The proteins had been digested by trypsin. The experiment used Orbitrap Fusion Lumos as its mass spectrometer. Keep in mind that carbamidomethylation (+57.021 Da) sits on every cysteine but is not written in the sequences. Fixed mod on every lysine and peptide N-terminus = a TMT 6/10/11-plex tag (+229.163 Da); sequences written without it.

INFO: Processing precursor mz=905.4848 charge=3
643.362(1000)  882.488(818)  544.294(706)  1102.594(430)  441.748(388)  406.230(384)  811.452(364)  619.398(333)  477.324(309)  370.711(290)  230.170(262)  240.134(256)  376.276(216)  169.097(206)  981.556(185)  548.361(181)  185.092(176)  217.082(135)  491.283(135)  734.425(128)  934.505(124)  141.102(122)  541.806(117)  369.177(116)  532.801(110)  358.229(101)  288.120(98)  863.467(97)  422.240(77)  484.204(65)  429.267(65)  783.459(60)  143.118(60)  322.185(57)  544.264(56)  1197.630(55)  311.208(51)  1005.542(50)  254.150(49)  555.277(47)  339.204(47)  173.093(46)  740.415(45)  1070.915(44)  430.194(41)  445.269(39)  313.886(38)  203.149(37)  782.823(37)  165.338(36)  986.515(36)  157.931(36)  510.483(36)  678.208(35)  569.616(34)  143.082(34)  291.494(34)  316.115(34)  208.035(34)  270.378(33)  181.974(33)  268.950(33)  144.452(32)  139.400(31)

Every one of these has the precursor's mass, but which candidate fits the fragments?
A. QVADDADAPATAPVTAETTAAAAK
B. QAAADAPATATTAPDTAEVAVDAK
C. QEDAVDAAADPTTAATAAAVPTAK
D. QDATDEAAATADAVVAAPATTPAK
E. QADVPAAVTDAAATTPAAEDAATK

Option E: QADVPAAVTDAAATTPAAEDAATK.

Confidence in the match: almost certain, 99%
What each peak is: 376.276 = y(1) | 477.324 = y(2) | 548.361 = y(3) | 619.398 = y(4) | 734.425 = y(5) | 863.467 = y(6) | 934.505 = y(7) | 1005.542 = y(8) | 1102.594 = y(9) | 358.229 = b(1) | 429.267 = b(2) | 544.294 = b(3) | 643.362 = b(4) | 740.415 = b(5) | 811.452 = b(6) | 882.488 = b(7) | 981.556 = b(8) | 1197.630 = b(10) | 783.459 = a(6) | 141.102 = int(PA-CO) | 143.082 = int(AA) | 169.097 = int(PA) | 173.093 = int(AT) | 217.082 = int(TD) | 240.134 = int(PAA) | 288.120 = int(TDA) | 316.115 = int(AED) | 339.204 = int(VPAA) | 369.177 = int(PAAE) | 484.204 = int(PAAED) | 555.277 = int(PAAVTD) | 230.170 = intact tag